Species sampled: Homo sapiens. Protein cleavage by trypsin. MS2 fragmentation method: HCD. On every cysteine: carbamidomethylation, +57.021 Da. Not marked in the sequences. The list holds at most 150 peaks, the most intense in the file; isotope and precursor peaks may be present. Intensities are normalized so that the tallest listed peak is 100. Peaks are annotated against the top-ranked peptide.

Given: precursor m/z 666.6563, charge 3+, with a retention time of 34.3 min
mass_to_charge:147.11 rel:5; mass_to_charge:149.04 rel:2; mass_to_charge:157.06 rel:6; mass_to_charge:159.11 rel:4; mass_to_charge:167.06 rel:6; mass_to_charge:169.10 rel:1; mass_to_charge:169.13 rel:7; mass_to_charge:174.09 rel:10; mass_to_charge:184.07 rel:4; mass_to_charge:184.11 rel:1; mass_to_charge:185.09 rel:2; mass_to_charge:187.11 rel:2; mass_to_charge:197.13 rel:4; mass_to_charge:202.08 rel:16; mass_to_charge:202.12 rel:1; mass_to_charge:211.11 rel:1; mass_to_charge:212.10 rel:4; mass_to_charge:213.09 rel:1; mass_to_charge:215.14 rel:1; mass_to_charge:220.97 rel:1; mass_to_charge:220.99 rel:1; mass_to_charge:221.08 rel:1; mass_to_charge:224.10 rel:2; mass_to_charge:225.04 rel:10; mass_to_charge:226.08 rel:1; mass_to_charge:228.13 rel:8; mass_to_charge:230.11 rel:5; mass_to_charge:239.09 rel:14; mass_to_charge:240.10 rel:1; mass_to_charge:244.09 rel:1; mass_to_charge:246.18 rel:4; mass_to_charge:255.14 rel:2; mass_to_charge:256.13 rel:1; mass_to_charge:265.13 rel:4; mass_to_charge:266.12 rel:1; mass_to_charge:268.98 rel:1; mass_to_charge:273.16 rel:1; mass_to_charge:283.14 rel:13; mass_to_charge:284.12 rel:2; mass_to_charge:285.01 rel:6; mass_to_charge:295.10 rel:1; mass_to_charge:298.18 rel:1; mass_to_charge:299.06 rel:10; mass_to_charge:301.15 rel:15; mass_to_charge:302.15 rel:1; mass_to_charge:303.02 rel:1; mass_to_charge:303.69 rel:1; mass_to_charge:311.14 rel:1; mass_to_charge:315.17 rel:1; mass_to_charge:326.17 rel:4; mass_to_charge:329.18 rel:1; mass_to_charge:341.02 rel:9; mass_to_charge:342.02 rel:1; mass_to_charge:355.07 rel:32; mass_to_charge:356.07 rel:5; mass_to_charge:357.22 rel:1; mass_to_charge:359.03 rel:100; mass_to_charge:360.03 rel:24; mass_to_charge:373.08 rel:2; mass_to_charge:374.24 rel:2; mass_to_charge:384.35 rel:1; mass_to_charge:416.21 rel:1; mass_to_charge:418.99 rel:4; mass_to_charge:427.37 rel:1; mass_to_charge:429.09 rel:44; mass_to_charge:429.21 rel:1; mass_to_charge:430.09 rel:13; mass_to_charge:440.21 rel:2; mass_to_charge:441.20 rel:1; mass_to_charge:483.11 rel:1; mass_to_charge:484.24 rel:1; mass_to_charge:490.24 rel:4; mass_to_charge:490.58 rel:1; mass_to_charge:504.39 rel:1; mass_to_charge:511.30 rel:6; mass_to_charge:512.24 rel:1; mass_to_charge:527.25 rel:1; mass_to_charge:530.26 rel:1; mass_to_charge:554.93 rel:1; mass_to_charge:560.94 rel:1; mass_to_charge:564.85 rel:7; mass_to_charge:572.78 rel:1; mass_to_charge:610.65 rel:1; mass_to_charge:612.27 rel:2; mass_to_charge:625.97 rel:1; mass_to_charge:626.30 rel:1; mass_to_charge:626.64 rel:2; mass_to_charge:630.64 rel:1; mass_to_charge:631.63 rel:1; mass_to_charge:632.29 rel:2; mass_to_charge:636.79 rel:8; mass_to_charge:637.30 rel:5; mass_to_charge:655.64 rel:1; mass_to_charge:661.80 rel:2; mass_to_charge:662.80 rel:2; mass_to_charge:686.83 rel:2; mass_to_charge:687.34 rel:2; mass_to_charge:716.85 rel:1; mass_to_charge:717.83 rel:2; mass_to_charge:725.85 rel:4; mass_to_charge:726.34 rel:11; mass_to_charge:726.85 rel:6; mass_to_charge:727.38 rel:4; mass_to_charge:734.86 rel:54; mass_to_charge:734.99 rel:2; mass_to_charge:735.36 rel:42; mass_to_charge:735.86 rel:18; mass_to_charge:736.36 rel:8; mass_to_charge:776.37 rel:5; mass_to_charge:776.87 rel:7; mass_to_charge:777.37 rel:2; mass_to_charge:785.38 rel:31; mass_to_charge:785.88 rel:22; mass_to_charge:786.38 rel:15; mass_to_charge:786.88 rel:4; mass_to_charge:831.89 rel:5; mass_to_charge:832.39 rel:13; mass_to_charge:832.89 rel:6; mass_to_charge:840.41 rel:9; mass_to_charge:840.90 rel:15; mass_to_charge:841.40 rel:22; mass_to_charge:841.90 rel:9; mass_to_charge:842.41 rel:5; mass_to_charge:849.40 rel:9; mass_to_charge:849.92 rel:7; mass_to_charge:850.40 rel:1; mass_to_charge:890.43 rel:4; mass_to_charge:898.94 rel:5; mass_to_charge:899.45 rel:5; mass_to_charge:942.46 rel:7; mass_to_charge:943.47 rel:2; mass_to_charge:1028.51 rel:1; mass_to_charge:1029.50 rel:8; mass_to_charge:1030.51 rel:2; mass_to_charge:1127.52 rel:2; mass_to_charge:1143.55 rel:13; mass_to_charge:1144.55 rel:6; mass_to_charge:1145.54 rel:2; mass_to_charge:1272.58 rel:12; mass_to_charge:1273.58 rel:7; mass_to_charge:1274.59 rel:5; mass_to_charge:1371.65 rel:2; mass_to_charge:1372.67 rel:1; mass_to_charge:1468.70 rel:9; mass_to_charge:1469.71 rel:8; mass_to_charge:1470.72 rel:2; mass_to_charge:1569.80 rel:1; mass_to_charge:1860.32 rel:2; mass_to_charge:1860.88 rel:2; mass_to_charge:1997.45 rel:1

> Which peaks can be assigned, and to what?
147.11 y1+ +K, 246.18 y2+ +V, 374.24 y3+ +Q, 511.30 y4+ +H, 727.38 y6+ +SQ[Deamidated], 942.46 y8+ +TN, 1029.50 y9+ +S, 1143.55 y10+ +N, 1272.58 y11+ +E, 636.79 y11++, 1371.65 y12+ +V, 1468.70 y13+ +P, 734.86 y13++, 785.38 y14++ +T, 849.40 y15++ +Q, 898.94 y16++ +V, 202.08 b2+ +NS, 301.15 b3+ +V, 429.21 b4+ +Q, 530.26 b5+ +T, 725.85 y13-H2O++, 726.34 y13-NH3++, 776.37 y14-H2O++, 776.87 y14-NH3++, 840.41 y15-H2O++, 840.90 y15-NH3++, 890.43 y16-NH3++, 184.07 b2-H2O+, 283.14 b3-H2O+, 284.12 b3-NH3+, 512.24 b5-H2O+, 174.09 a2+, 273.16 a3+, 159.11 internal SV-CO, 169.10 internal SV-H2O, 169.13 internal PV-CO, 187.11 internal SV, 197.13 internal PV, 202.12 internal QT-CO, 212.10 internal QT-H2O, 228.13 internal VQ, 230.11 internal QT, 244.09 internal EN, 298.18 internal TPV, 315.17 internal SVQ, 326.17 internal PVE, 329.18 internal VQT, 416.21 internal SVQT, 440.21 internal PVEN, 527.25 internal PVENS, 302.15 b3+ isotope, 637.30 y11++ isotope, 726.85 y13-NH3++ isotope, 735.36 y13++ isotope, 735.86 y13++ 2nd isotope, 736.36 y13++ 3rd isotope, 777.37 y14-NH3++ isotope, 785.88 y14++ isotope, 786.38 y14++ 2nd isotope, 786.88 y14++ 3rd isotope, 841.40 y15-NH3++ isotope, 841.90 y15-NH3++ 2nd isotope, 842.41 y15-NH3++ 3rd isotope, 943.47 y8+ isotope, 1144.55 y10+ isotope, 1145.54 y10+ 2nd isotope, 1273.58 y11+ isotope, 1274.59 y11+ 2nd isotope, 1372.67 y12+ isotope, 1469.71 y13+ isotope, 1470.72 y13+ 2nd isotope

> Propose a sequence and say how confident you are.
NSVQTPVENSTNSQ[Deamidated]HQVK [good]; or NSVQTPVENSTN[Deamidated]SQHQVK [speculative]
Same sequence; the site is what is uncertain.

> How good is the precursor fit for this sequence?
Compared with the calculated m/z (666.6556), the error amounts to +1.0 ppm.